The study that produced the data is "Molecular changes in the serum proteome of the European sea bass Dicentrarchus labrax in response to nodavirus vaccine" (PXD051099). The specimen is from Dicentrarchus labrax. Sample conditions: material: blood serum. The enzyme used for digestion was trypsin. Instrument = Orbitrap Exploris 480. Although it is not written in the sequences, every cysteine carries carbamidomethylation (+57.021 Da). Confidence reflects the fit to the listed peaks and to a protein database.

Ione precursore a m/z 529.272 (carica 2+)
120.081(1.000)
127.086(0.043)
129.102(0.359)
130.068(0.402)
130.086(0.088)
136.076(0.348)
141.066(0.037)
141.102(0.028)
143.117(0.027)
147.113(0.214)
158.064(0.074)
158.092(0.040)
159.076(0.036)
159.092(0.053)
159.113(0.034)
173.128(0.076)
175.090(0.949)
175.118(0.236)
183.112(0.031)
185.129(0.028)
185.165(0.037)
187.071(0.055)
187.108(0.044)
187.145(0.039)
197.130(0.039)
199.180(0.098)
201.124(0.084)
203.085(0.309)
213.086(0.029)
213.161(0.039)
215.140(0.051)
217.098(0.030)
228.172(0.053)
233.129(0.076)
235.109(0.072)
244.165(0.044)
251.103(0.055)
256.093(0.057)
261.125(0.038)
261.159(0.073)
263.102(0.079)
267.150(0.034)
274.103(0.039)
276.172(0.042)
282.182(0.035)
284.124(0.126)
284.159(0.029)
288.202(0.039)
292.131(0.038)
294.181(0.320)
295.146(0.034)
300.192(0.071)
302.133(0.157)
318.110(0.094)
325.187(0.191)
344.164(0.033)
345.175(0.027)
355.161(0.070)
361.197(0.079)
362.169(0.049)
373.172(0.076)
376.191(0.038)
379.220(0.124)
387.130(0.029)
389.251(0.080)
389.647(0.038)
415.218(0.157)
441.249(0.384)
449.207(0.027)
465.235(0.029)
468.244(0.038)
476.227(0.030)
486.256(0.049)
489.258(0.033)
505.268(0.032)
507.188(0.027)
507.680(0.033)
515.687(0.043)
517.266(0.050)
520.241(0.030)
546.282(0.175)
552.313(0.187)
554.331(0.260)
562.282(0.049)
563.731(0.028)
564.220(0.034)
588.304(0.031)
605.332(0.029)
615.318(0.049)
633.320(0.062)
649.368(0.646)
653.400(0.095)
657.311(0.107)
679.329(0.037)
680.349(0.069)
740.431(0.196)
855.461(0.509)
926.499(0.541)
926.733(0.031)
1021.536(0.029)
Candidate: MADSVLFFK
Match confidence: 99%
Not ruled out: none in contention
Chemical formula: C50H76N10O13S; Bonds covered: 8 of 8; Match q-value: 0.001; Measured neutral mass: 1056.529 Da
Fragment annotation:
147.113  y1
294.181  y2
441.249  y3
554.331  y4
653.400  y5
740.431  y6
855.461  y7
926.499  y8
203.085  b2
318.110  b3
129.102  y1-H2O
130.086  y1-NH3
276.172  y2-H2O
387.130  b4-H2O
175.090  a2
159.076  AD-CO internal
159.113  SV-CO internal
185.165  VL-CO internal
187.071  AD internal
187.108  SV internal
213.161  VL internal
256.093  ADS-H2O internal
261.159  LF internal
267.150  FF-CO internal
274.103  ADS internal
282.182  SVL-H2O internal
284.124  DSV-H2O internal
295.146  FF internal
300.192  SVL internal
302.133  DSV internal
373.172  ADSV internal
415.218  DSVL internal
120.081  imm. F